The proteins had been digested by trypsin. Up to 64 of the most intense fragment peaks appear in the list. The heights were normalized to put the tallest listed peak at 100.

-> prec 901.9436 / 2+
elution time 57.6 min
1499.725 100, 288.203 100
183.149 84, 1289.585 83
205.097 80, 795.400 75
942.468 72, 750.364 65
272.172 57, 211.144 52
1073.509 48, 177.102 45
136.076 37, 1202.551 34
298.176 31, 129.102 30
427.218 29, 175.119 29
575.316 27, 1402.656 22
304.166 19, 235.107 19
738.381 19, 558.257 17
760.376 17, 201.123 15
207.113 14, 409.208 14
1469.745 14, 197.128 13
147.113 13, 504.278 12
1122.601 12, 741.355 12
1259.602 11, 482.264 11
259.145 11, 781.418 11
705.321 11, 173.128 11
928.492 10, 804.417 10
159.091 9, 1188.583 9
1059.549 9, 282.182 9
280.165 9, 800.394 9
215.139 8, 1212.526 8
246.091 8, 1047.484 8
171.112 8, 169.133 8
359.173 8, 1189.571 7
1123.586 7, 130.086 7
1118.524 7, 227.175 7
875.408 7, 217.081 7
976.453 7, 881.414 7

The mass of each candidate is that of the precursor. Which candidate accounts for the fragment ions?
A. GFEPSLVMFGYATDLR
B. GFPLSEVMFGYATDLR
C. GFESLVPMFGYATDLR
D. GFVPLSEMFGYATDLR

D (GFVPLSEMFGYATDLR). b and y ions matched: 10 for A, 9 for B, 10 for C and 15 for D.

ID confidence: very high, 99%
Labelled peaks: 1499.725: y13, 288.203: y2, 183.149: internal-PL-CO, 1289.585: y11, 205.097: b2, 795.400: y7, 942.468: y8, 750.364: y13 2+, 211.144: internal-PL, 1073.509: y9, 177.102: a2, 136.076: imm. Y, 1202.551: y10, 298.176: internal-PLS, 427.218: internal-PLSE, 175.119: y1, 575.316: y5, 1402.656: y12, 304.166: b3, 235.107: internal-YA, 738.381: y6, 558.257: internal-PLSEM, 201.123: internal-LS, 207.113: internal-YA-CO, 197.128: internal-VP, 504.278: y4, 741.355: y13-H2O 2+, 173.128: internal-LS-CO, 280.165: internal-PLS-H2O, 169.133: internal-VP-CO, 217.081: internal-SE